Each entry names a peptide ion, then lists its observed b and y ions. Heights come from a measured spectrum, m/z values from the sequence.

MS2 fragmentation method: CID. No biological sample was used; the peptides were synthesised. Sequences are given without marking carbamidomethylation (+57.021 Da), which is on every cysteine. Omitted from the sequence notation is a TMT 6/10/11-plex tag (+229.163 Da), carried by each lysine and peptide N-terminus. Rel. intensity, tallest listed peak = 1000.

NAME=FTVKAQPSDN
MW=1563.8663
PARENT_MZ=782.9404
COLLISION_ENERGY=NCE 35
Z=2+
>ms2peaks
m=432.17 h=30 "y4"
m=478.29 h=20 "b2"
m=503.33 h=30 "b5^2"
m=567.36 h=210 "b6^2"
m=577.35 h=60 "b3"
m=615.88 h=10 "b7^2"
m=659.40 h=110 "b8^2"
m=716.91 h=1000 "b9^2"
m=934.61 h=20 "b4"
m=988.53 h=20 "y7"
m=1005.65 h=20 "b5"
m=1087.59 h=10 "y8"
m=1133.71 h=80 "b6"
m=1188.64 h=10 "y9"
m=1317.79 h=10 "b8"

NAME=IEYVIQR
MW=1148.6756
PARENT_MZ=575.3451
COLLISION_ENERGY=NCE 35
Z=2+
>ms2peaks
m=175.12 h=160 "y1"
m=303.18 h=40 "y2"
m=343.25 h=210 "b1"
m=404.22 h=10 "y6^2"
m=416.26 h=80 "y3"
m=472.30 h=430 "b2"
m=515.33 h=80 "y4"
m=635.36 h=370 "b3"
m=678.39 h=500 "y5"
m=734.43 h=1000 "b4"
m=807.44 h=570 "y6"
m=847.51 h=720 "b5"
m=975.57 h=420 "b6"

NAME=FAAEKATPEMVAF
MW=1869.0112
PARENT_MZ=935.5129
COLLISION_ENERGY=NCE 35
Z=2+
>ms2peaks
m=377.24 h=50 "b1"
m=448.28 h=40 "b2"
m=519.31 h=50 "b3"
m=538.83 h=60 "b6^2"
m=589.35 h=260 "b7^2"
m=611.84 h=20 "y9^2"
m=637.88 h=20 "b8^2"
m=648.36 h=100 "b4"
m=676.36 h=30 "y10^2"
m=693.33 h=120 "y6"
m=702.40 h=450 "b9^2"
m=711.88 h=20 "y11^2"
m=747.40 h=150 "y12^2"
m=767.92 h=750 "b10^2"
m=794.38 h=30 "y7"
m=817.45 h=1000 "b11^2"
m=852.97 h=750 "b12^2"
m=865.41 h=20 "y8"
m=1005.61 h=40 "b5"
m=1076.65 h=60 "b6"
m=1177.70 h=180 "b7"
m=1222.67 h=20 "y9"
m=1274.75 h=10 "b8"
m=1403.79 h=10 "b9"
m=1493.79 h=10 "y12"
m=1534.83 h=10 "b10"

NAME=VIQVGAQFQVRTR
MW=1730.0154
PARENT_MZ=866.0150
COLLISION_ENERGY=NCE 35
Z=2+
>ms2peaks
m=276.17 h=105 "y2"
m=329.24 h=684 "b1"
m=442.32 h=579 "b2"
m=531.34 h=105 "y4"
m=570.38 h=1000 "b3"
m=645.36 h=105 "y11^2"
m=659.39 h=105 "y5"
m=669.45 h=579 "b4"
m=701.90 h=158 "y12^2"
m=726.47 h=316 "b5"
m=728.44 h=421 "b11^2"
m=778.96 h=790 "b12^2"
m=797.51 h=263 "b6"
m=806.46 h=211 "y6"
m=925.57 h=316 "b7"
m=934.52 h=53 "y7"
m=1005.56 h=211 "y8"
m=1062.58 h=368 "y9"
m=1072.64 h=211 "b8"
m=1161.65 h=263 "y10"
m=1200.69 h=158 "b9"
m=1289.71 h=158 "y11"
m=1299.76 h=105 "b10"
m=1402.79 h=211 "y12"
m=1455.86 h=53 "b11"
m=1556.91 h=263 "b12"

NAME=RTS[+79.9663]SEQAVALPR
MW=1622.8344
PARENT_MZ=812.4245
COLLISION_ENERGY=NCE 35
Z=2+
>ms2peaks
m=272.17 h=40 "y2"
m=385.26 h=40 "y3"
m=386.27 h=60 "b1"
m=456.29 h=50 "y4"
m=487.32 h=10 "b2"
m=535.25 h=20 "b7^2"
m=555.36 h=30 "y5"
m=584.78 h=20 "b8^2"
m=620.30 h=50 "b9^2"
m=626.40 h=50 "y6"
m=654.32 h=20 "b3"
m=676.84 h=30 "b10^2"
m=725.37 h=40 "b11^2"
m=741.35 h=710 "b4"
m=754.46 h=1000 "y7"
m=870.39 h=40 "b5"
m=883.50 h=40 "y8"
m=970.53 h=110 "y9"
m=998.45 h=20 "b6"
m=1069.49 h=30 "b7"
m=1137.53 h=20 "y10"
m=1168.56 h=40 "b8"
m=1238.58 h=20 "y11"
m=1239.59 h=50 "b9"
m=1352.68 h=70 "b10"
m=1449.73 h=10 "b11"

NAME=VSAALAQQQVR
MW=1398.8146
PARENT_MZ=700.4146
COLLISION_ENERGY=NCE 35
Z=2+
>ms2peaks
m=274.19 h=20 "y2"
m=329.24 h=310 "b1"
m=402.25 h=130 "y3"
m=416.27 h=190 "b2"
m=457.26 h=10 "y8^2"
m=487.31 h=240 "b3"
m=530.30 h=100 "y4"
m=558.34 h=400 "b4"
m=658.36 h=140 "y5"
m=671.43 h=510 "b5"
m=729.40 h=320 "y6"
m=742.47 h=300 "b6"
m=842.48 h=270 "y7"
m=870.52 h=250 "b7"
m=913.52 h=310 "y8"
m=984.56 h=230 "y9"
m=998.58 h=370 "b8"
m=1071.59 h=1000 "y10"
m=1126.64 h=110 "b9"
m=1225.71 h=170 "b10"

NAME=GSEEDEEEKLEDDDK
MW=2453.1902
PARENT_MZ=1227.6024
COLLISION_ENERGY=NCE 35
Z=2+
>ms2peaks
m=374.22 h=20 "b2"
m=376.28 h=510 "y1"
m=491.30 h=500 "y2"
m=503.27 h=110 "b3"
m=606.33 h=560 "y3"
m=632.31 h=160 "b4"
m=660.87 h=50 "y7^2"
m=721.36 h=210 "y4"
m=725.40 h=50 "y8^2"
m=746.36 h=120 "b9^2"
m=747.34 h=1000 "b5"
m=789.92 h=50 "y9^2"
m=802.91 h=40 "b10^2"
m=850.40 h=140 "y5"
m=854.44 h=350 "y10^2"
m=867.43 h=70 "b11^2"
m=876.38 h=270 "b6"
m=911.95 h=160 "y11^2"
m=924.94 h=570 "b12^2"
m=963.48 h=240 "y6"
m=976.47 h=110 "y12^2"
m=982.45 h=790 "b13^2"
m=1005.42 h=310 "b7"
m=1039.97 h=730 "b14^2"
m=1040.99 h=630 "y13^2"
m=1084.51 h=100 "y14^2"
m=1134.46 h=400 "b8"
m=1320.74 h=340 "y7"
m=1449.78 h=180 "y8"
m=1491.72 h=250 "b9"
m=1578.83 h=150 "y9"
m=1604.81 h=170 "b10"
m=1707.87 h=410 "y10"
m=1733.85 h=220 "b11"
m=1822.90 h=80 "y11"
m=1848.88 h=660 "b12"
m=1951.94 h=40 "y12"
m=1963.90 h=480 "b13"

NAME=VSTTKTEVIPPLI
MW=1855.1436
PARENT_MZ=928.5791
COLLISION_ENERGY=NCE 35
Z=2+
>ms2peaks
m=329.24 h=20 "b1"
m=342.24 h=30 "y3"
m=439.29 h=500 "y4"
m=552.38 h=20 "y5"
m=603.36 h=170 "b7^2"
m=652.89 h=330 "b8^2"
m=670.42 h=10 "y10^2"
m=709.44 h=1000 "b9^2"
m=757.96 h=190 "b10^2"
m=764.46 h=10 "y12^2"
m=780.49 h=20 "y7"
m=806.49 h=410 "b11^2"
m=863.03 h=300 "b12^2"
m=881.53 h=80 "y8"
m=975.62 h=10 "b5"
m=1076.67 h=10 "b6"
m=1205.71 h=30 "b7"
m=1304.78 h=150 "b8"
m=1417.87 h=950 "b9"
m=1611.97 h=10 "b11"

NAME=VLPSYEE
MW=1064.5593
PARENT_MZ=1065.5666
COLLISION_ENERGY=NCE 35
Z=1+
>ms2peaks
m=329.24 h=280 "b1"
m=440.17 h=20 "y3"
m=442.32 h=1000 "b2"
m=527.20 h=10 "y4"
m=539.38 h=30 "b3"
m=624.25 h=260 "y5"
m=626.41 h=190 "b4"
m=737.34 h=410 "y6"
m=789.47 h=340 "b5"
m=918.51 h=830 "b6"